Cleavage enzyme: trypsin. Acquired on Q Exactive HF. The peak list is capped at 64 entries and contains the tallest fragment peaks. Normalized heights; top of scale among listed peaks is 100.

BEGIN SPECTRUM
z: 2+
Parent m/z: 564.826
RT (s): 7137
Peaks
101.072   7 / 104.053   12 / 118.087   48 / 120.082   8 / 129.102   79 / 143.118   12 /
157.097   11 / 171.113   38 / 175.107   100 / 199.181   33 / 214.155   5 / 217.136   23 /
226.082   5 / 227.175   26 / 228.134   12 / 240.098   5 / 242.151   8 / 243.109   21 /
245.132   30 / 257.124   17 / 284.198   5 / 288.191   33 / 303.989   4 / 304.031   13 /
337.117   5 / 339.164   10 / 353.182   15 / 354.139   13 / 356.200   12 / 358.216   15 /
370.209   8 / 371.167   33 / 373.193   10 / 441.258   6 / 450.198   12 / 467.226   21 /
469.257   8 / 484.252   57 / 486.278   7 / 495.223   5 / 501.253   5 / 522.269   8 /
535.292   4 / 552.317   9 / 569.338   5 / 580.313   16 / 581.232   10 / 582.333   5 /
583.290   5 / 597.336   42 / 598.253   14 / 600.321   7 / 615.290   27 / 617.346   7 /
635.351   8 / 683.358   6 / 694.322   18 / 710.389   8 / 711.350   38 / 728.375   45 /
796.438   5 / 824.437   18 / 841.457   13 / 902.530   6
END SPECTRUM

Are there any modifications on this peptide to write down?
No modification to report.

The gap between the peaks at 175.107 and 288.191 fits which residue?
The distance between the peaks is 113.084, which fits the residue mass of leucine or isoleucine (L/I), 113.084.

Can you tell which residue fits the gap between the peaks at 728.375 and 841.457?
Difference 113.082, in line with leucine or isoleucine (L/I) (residue mass 113.084).

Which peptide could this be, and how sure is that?
INQQLMILGV - 0.99

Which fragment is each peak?
118.087 -> y1, 175.107 -> y2, 288.191 -> y3, 228.134 -> b2, 484.252 -> b4, 597.336 -> b5, 728.375 -> b6, 841.457 -> b7, 157.097 -> y2-H2O, 339.164 -> b3-NH3, 467.226 -> b4-NH3, 580.313 -> b5-NH3, 711.350 -> b6-NH3, 824.437 -> b7-NH3, 569.338 -> a5, 143.118 -> int LG-CO, 171.113 -> int LG, 199.181 -> int IL-CO, 214.155 -> int QL-CO, 217.136 -> int LM-CO, 227.175 -> int IL, 242.151 -> int QL, 243.109 -> int NQ, 245.132 -> int LM, 257.124 -> int QQ, 284.198 -> int ILG, 358.216 -> int LMI, 370.209 -> int QQL, 371.167 -> int NQQ, 486.278 -> int QLMI, 501.253 -> int QQLM, 101.072 -> imm. Q, 104.053 -> imm. M

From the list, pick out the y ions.
y1, y2 and y3.